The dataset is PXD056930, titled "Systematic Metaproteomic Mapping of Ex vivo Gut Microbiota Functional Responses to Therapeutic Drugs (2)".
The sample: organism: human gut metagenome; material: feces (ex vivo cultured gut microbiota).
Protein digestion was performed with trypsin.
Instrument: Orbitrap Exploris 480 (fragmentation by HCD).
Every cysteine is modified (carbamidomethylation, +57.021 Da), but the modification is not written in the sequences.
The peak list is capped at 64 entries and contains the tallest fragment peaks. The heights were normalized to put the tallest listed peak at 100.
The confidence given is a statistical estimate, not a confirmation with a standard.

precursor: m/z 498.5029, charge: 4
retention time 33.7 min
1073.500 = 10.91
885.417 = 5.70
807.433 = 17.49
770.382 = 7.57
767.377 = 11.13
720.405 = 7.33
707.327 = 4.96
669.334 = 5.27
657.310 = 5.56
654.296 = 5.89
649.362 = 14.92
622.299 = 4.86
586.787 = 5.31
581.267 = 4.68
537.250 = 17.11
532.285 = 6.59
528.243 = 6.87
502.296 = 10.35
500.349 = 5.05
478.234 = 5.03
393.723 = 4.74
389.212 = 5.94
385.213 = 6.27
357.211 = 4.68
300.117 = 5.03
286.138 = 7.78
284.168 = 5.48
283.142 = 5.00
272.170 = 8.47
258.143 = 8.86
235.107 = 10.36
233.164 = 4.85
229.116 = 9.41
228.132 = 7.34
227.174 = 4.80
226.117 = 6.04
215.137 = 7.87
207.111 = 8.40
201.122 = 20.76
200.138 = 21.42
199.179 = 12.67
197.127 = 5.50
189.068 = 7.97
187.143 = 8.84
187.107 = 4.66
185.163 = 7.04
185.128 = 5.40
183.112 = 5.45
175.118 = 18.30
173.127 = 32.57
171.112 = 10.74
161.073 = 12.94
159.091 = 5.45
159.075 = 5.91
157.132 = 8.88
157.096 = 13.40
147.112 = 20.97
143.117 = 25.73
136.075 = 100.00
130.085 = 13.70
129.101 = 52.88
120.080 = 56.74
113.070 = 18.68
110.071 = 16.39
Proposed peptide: SLGVEVYAVSTDTHFTHK
Posterior probability: 0.99
Mods: none | Chemical formula: C89H135N23O29 | Monoisotopic mass: 1989.9796 Da | Error: +1.4 ppm | Share of listed intensity explained: 63% | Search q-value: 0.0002 | Observed mass: 1989.982 Da | Order not fixed by the main ion series: S1-L2, E5-Y7, S10-T11
Peak annotations: 136.075 imm(Y); 120.080 imm(F); 129.101 y1-H2O+; 173.127 a2+; 143.117 internal-LG-CO; 147.112 y1+; 201.122 b2+; 537.250 y9++; 110.071 imm(H); 130.085 y1-NH3+; 157.096 internal-GV; 1073.500 y9+; 171.112 internal-LG; 235.107 internal-YA; 229.116 internal-VE; 258.143 b3+; 207.111 internal-YA-CO; 286.138 internal-GVE; 770.382 y6+; 528.243 y9-H2O++; 532.285 y4+; 385.213 y3+; 885.417 y7+; 284.168 y2+; 183.112 b2-H2O+; 586.787 y10++; 669.334 y5+; 622.299 y11++; 357.211 b4+; 187.107 internal-VS